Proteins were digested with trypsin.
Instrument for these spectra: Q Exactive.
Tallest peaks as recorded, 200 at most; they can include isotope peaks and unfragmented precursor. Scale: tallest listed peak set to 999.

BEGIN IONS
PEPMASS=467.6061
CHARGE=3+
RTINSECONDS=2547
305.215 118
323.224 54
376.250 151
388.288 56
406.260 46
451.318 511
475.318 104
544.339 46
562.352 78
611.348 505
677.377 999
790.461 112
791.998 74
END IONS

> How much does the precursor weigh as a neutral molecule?
1399.796 Da, found by subtracting 1.00728 from the m/z and multiplying the difference by 3.

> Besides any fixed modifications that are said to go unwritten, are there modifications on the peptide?
Yes, it bears a TMTpro tag on the N-terminus, carbamidomethylation on C6 and a TMTpro tag on K7.

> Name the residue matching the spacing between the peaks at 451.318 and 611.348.
Gap of 160.030 observed, consistent with residue mass 160.031 for cysteine (C) with carbamidomethylation.

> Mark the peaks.
y1 at 451.318, y2 at 611.348, b1 at 376.250, b2 at 475.318, b3 at 562.352, b4 at 677.377, b5 at 790.461, b3-H2O at 544.339, intact tag at 305.215

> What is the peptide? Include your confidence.
  [TMTpro]-AVSDIC[Carbamidomethyl]K[TMTpro]: 99%